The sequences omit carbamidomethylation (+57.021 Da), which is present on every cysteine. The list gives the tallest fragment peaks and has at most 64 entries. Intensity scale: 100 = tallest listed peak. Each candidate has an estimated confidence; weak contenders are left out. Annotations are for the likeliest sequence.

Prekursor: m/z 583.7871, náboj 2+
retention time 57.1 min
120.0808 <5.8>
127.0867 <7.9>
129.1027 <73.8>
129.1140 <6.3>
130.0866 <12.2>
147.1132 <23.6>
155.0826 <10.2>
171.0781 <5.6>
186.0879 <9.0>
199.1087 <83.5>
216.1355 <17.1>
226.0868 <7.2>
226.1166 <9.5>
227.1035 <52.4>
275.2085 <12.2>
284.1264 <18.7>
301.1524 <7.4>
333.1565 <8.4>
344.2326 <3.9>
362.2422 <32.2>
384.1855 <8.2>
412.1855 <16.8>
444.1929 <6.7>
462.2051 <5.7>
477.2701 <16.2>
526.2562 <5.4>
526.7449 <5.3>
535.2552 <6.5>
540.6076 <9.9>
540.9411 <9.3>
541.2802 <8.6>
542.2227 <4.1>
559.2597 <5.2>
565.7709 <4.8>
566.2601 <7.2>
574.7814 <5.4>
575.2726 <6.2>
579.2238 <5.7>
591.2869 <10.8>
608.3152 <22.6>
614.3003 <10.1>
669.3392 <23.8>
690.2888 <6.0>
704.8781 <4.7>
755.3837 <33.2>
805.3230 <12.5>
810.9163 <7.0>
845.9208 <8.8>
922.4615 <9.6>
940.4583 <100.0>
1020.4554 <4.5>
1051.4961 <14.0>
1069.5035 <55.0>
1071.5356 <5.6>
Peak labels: 147.1132 (y1 +K); 275.2085 (y2 +K); 362.2422 (y3 +S); 477.2701 (y4 +D); 608.3152 (y5 +M); 755.3837 (y6 +F); 940.4583 (y8 +GQ); 1069.5035 (y9 +E); 535.2552 (y9^2); 227.1035 (b2 +PE); 284.1264 (b3 +G); 412.1855 (b4 +Q); 559.2597 (b5 +F); 690.2888 (b6 +M); 805.3230 (b7 +D); 1020.4554 (b9 +SK); 129.1027 (y1-H2O); 130.0866 (y1-NH3); 344.2326 (y3-H2O); 591.2869 (y5-NH3); 922.4615 (y8-H2O); 1051.4961 (y9-H2O); 526.2562 (y9-H2O^2); 526.7449 (y9-NH3^2); 542.2227 (b5-NH3); 199.1087 (a2); 574.7814 (prec-H2O^2); 575.2726 (prec-NH3^2); 186.0879 (internal GQ); 216.1355 (internal SK); 333.1565 (internal GQF); 462.2051 (internal MDSK); 120.0808 (Imm-F)
Proposed peptide: PEGQFMDSKK [good, 90%]
Modifications: none | Calculated monoisotopic mass: 1165.5438 Da | Precursor error: +13.6 ppm | Explained intensity: 80% | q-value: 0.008 | Precursor neutral mass: 1165.560 Da

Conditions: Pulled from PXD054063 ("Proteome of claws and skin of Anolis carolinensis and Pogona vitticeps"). Species in the dataset: Anolis carolinensis and Pogona vitticeps. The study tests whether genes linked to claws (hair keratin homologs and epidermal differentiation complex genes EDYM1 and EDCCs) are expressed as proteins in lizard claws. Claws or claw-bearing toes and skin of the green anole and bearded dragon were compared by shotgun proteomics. Conditions of this sample: material: back skin. Digestion was done with trypsin. These are HCD spectra acquired on Orbitrap Exploris 480.